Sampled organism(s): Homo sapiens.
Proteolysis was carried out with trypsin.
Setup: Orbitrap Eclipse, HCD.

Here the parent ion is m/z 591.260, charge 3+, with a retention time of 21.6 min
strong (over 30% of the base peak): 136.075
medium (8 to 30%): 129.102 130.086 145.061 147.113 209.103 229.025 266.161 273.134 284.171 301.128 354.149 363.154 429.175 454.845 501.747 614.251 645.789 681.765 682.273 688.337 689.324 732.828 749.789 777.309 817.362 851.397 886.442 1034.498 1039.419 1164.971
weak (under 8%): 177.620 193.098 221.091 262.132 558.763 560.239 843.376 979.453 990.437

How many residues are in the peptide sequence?
16 residues.

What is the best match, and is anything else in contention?
* SGYSSSSHQYPSGYHK, secure

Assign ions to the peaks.
129.102 y1-H2O, 130.086 y1-NH3, 136.075 Imm-Y, 145.061 b2, 147.113 y1, 193.098 int GY-CO, 221.091 int GY, 266.161 y2-H2O, 273.134 int YH-CO, 284.171 y2, 301.128 int YH, 558.763 y9++, 645.789 y11++, 688.337 y6, 689.324 y12++, 732.828 y13++, 851.397 y7, 979.453 y8

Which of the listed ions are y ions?
y1, y2, y6, y7, y8, y9, y11, y12 and y13.

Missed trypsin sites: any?
None were missed.

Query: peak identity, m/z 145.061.
The m/z 145.061 peak is b2, meaning the first 2 residues (SG), charge 1+.